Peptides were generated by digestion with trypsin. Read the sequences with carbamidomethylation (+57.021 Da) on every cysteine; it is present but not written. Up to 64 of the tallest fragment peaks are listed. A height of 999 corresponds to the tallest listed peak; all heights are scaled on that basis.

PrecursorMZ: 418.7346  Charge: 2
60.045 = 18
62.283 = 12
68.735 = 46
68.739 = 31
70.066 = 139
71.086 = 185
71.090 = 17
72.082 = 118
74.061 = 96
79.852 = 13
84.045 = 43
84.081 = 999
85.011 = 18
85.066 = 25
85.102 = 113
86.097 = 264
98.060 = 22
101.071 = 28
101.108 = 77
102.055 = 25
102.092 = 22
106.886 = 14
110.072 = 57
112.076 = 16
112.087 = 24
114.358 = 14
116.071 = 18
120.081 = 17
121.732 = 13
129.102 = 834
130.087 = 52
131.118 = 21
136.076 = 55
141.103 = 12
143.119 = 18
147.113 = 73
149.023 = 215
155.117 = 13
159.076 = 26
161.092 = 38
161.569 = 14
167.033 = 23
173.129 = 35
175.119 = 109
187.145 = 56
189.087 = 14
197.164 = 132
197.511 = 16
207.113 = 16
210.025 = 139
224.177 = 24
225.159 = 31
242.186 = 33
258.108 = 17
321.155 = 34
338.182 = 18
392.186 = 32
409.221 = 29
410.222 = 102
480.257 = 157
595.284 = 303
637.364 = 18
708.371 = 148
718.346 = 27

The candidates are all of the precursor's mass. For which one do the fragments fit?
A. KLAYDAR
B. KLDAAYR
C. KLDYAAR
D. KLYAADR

Option: B; peptide: KLDAAYR. Matched ions (b and y): 4 for A, 7 for B, 5 for C and 4 for D.

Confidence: secure
Fragment matches: imm. K-17 (84.081), imm. L/I (86.097), a1 (101.108), imm. R-17 (112.087), imm. Y (136.076), y1 (175.119), b2-18 (224.177), b2-17 (225.159), b2 (242.186), int(DAA) (258.108), y2-17 (321.155), y2 (338.182), y3 (409.221), parent-17^2+ (410.222), y4 (480.257), y5 (595.284), y6 (708.371)